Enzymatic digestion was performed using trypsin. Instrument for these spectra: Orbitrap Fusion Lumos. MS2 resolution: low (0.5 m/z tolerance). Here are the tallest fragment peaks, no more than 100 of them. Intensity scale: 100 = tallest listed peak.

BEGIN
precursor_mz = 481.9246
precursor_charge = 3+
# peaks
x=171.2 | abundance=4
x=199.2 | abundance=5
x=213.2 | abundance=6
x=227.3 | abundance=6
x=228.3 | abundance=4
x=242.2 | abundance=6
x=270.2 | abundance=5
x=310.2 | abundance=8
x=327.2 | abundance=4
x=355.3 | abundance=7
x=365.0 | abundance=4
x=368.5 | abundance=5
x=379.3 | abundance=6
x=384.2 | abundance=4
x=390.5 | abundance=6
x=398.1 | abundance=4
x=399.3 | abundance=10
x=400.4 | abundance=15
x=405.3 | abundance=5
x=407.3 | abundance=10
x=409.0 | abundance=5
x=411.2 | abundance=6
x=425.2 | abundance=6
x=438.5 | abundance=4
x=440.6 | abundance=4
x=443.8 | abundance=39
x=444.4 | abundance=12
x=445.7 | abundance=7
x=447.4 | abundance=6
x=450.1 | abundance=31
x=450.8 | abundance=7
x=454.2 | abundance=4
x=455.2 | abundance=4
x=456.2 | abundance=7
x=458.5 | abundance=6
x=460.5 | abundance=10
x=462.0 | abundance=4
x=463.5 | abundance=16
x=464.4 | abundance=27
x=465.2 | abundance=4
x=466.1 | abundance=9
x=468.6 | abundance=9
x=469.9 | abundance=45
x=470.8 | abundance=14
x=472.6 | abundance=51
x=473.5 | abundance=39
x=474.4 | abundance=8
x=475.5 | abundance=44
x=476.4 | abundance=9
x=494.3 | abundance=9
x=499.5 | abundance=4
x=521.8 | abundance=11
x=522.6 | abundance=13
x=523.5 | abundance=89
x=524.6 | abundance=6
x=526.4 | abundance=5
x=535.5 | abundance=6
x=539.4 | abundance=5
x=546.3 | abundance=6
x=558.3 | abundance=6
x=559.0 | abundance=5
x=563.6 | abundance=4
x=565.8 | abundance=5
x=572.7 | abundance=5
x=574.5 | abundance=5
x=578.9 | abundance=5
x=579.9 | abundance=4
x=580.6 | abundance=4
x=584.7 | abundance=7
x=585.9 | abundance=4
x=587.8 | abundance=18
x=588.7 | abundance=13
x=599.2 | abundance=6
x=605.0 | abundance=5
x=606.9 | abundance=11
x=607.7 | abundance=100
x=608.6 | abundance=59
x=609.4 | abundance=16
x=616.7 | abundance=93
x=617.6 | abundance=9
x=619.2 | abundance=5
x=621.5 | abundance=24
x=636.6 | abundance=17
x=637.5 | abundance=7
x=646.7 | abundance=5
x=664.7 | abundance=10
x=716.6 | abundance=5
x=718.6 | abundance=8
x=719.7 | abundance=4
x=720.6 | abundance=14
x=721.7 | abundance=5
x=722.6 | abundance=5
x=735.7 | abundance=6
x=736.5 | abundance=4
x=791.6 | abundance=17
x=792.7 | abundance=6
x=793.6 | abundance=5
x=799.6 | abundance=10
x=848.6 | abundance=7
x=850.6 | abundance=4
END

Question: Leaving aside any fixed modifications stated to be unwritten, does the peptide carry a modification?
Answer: No, none to report.

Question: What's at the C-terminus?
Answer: Arginine, written R.

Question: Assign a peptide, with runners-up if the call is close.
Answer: DPGEFVASLQKPR (probable)

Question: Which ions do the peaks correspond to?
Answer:
213.2  b2
270.2  b3
399.3  b4
400.4  y3 or y7 2+
443.8  y12 3+
450.1  y8 2+
523.5  y9 2+
546.3  b5
587.8  y10 2+
616.7  y11 2+
664.7  y12 2+
799.6  y7